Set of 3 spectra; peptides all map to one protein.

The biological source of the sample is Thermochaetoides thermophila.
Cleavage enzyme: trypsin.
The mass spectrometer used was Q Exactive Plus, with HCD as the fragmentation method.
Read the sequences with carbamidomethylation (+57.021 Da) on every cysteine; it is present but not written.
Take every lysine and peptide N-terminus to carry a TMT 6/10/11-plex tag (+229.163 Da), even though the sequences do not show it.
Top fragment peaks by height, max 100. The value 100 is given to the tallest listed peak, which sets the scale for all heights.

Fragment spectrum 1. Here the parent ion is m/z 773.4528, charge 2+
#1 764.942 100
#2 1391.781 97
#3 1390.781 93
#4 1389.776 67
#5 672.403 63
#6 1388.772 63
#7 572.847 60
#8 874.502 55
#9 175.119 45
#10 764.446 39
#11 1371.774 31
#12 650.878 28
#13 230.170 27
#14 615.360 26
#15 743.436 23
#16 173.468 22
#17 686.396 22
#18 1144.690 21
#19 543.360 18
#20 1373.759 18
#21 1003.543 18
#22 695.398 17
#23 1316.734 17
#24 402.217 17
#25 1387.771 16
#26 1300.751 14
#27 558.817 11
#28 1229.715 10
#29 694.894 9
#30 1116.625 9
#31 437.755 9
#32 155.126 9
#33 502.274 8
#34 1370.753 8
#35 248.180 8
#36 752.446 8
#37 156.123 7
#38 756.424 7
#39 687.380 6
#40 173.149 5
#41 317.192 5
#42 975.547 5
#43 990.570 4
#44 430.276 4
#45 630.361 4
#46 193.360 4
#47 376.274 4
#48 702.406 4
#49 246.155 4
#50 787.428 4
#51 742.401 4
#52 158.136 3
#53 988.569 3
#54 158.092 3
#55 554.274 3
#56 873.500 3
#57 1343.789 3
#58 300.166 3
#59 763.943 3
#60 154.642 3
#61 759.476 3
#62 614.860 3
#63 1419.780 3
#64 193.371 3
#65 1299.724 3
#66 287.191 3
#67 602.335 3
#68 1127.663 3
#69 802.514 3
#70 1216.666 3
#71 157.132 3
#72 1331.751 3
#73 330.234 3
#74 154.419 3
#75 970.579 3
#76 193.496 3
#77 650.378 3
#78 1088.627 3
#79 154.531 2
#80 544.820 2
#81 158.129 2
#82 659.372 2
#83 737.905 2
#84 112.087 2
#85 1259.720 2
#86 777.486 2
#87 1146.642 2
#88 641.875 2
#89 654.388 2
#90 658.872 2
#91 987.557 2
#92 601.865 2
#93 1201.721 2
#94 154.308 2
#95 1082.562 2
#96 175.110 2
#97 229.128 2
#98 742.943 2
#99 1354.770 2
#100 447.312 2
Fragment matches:
112.09	imm(R-17)
158.09	y1-17
175.12	y1
229.13	y2-17
230.17	intact tag
246.16	y2
287.19	b1
300.17	y3-17
317.19	y3
402.22	b2
430.28	y4
502.27	b5^2+
543.36	y5
558.82	b6^2+
572.85	y8^2+
602.34	internal-KDE
615.36	b7^2+
630.36	y9^2+
641.88	b8-18^2+
650.88	b8^2+
654.39	y6-18
672.40	y6
686.40	b9^2+
759.48	b3
764.45	parent-18^2+
764.94	parent-17^2+
787.43	y7
874.50	b4
975.55	a5
1003.54	b5
1088.63	a6
1116.63	b6
1127.66	y8-17
1144.69	y8
1201.72	a7
1229.72	b7
1259.72	y9
1300.75	b8
1343.79	a9
1354.77	b9-17
1371.77	b9
What it could be: {"GDKDEILAAR": "99%"}

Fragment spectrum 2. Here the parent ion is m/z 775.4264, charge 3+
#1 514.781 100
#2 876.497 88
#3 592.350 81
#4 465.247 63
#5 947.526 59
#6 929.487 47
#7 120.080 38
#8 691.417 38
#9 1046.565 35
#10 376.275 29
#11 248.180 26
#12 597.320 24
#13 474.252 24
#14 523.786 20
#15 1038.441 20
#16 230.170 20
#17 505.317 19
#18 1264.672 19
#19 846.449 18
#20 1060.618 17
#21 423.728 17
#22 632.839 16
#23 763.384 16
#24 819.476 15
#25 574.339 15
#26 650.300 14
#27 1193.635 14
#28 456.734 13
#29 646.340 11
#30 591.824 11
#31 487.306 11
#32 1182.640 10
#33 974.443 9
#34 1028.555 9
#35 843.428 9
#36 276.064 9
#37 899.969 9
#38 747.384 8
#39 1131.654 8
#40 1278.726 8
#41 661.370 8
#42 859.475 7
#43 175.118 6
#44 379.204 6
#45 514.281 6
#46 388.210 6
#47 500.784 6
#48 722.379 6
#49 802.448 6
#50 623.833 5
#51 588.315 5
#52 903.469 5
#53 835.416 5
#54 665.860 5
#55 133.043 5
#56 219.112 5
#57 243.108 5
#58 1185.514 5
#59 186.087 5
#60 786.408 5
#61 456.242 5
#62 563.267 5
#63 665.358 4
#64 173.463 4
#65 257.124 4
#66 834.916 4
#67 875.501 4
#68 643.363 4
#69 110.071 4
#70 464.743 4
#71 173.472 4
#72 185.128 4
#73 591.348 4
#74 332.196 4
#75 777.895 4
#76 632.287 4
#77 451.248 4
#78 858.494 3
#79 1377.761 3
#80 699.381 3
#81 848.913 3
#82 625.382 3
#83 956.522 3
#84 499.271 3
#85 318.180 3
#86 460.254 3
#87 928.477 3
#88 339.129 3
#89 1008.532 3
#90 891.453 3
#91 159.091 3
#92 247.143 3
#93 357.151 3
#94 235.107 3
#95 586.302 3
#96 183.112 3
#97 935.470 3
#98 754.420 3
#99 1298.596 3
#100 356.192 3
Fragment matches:
120.08	imm(F)
185.13	internal-AI
186.09	internal-NA
219.11	internal-FA
230.17	intact tag
247.14	internal-VF
257.12	internal-AGQ
318.18	internal-VFA
332.20	internal-FAI
356.19	internal-AGQV
376.28	y1
487.31	b3
505.32	y2
574.34	b4
592.35	y3
643.36	b5-18
661.37	b5
691.42	y4
802.45	y5-17
819.48	y5
846.45	b7
858.49	y6-18
859.48	y6-17
876.50	y6
929.49	b8-18
947.53	y7
1028.56	b9-18
1046.57	b9
1060.62	y8
1131.65	y9
1193.64	b10
1264.67	b11
1278.73	y10
1377.76	b12
What it could be: {"ASVSSNATVFAIAGQVSEK": "90%"}

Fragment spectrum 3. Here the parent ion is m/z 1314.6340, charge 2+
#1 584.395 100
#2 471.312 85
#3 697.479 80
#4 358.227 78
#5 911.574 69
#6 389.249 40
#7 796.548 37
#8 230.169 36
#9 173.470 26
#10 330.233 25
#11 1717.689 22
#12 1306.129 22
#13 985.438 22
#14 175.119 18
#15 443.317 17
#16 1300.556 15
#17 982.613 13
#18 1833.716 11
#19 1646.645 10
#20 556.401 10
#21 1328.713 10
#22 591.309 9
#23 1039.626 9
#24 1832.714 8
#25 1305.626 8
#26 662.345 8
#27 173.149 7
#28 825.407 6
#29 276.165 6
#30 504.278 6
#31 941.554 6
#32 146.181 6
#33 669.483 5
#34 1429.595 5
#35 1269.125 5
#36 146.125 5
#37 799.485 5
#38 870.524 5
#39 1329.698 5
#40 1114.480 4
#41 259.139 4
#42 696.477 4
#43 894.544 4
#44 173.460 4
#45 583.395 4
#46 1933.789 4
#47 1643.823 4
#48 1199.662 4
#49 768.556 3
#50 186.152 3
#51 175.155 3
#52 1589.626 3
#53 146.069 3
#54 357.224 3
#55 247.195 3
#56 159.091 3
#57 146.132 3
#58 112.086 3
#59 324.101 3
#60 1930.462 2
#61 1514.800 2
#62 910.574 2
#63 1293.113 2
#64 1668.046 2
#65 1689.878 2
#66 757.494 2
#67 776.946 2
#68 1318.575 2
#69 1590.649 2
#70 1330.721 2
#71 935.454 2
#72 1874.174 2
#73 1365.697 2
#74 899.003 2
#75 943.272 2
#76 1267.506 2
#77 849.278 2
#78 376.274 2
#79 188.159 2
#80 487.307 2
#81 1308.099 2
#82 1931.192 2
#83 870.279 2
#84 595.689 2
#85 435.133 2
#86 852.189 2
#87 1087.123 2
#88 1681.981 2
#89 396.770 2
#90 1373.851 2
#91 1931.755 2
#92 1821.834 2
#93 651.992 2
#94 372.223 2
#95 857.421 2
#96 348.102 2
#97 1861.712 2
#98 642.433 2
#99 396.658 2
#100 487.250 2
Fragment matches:
112.09	imm(R-17)
159.09	imm(W)
175.12	y1
230.17	intact tag
259.14	y2-17
276.17	y2
324.10	internal-CY
330.23	a1
358.23	b1
372.22	y3-17
389.25	y3
443.32	a2
471.31	b2
487.25	y4-17
504.28	y4
556.40	a3
584.40	b3
591.31	y5
662.35	y6
669.48	a4
697.48	b4
768.56	a5
796.55	b5
825.41	y7
894.54	b6-17
911.57	b6
982.61	b7
985.44	y8
1039.63	b8
1114.48	y9
1199.66	b9
1300.56	y10
1305.63	parent-18^2+
1306.13	parent-17^2+
1328.71	b10
1429.60	y11
1589.63	y12
1643.82	b12
1646.65	y13
1717.69	y14
1832.71	y15
1833.72	y15 iso1
What it could be: {"QLLLVDAGCEWECYASDITR": "99%"}

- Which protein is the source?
  Xaa-Pro aminopeptidase (CTHT_0021370, G0S3I4, Chaetomium thermophilum).

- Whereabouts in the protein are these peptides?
  ASVSSNATVFAIAGQVSEK (135-153), QLLLVDAGCEWECYASDITR (257-276), GDKDEILAAR (335-344).

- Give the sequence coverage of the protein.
  49 of its 466 residues (11%).